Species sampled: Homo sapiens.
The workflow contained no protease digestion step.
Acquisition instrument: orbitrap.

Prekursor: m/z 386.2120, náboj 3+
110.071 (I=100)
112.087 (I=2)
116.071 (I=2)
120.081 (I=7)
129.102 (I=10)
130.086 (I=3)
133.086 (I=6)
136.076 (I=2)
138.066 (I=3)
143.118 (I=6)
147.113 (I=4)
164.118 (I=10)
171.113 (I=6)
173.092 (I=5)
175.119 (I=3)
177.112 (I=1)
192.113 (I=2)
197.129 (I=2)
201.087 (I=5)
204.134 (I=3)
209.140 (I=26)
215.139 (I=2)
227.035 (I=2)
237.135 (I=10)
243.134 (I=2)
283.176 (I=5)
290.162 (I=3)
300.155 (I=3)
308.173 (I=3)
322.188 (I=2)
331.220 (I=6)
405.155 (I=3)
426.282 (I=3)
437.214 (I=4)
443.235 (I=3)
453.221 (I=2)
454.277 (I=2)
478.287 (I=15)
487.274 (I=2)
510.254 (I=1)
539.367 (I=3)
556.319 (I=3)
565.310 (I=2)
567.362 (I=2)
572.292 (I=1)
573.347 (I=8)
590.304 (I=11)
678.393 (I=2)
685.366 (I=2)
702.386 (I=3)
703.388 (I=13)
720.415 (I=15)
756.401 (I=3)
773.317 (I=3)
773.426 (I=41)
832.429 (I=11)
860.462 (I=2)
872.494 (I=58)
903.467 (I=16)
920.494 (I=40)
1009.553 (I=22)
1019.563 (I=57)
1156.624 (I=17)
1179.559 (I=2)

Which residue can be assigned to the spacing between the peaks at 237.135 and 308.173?
The residue matching the gap of 71.038 is alanine (A), residue mass 71.037.

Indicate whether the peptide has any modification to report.
No, none.

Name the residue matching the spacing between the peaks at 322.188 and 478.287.
Subtraction gives 156.099, which matches the residue mass of arginine (R) (156.101).

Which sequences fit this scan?
- HVAELERRF: very strong

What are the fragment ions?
[(110.071, "Imm-H"), (112.087, "Imm-R-17"), (120.081, "Imm-F"), (143.118, "internal-VA-28"), (171.113, "internal-VA"), (173.092, "internal-AE-28"), (201.087, "internal-AE"), (209.140, "a2"), (215.139, "internal-EL-28"), (237.135, "b2"), (243.134, "internal-EL"), (290.162, "b3-18"), (300.155, "internal-VAE"), (308.173, "b3"), (322.188, "y2"), (437.214, "b4"), (478.287, "y3"), (487.274, "b8-18^2+"), (590.304, "y4-17"), (703.388, "y5-17"), (720.415, "y5"), (832.429, "y6-17"), (903.467, "y7-17"), (920.494, "y7"), (1019.563, "y8"), (1156.624, "prec")]

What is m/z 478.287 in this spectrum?
m/z 478.287 is due to y3, that is, the last 3 residues (RRF), charge 1+.

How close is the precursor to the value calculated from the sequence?
The m/z calculates to 386.2122, so the error is -0.6 ppm.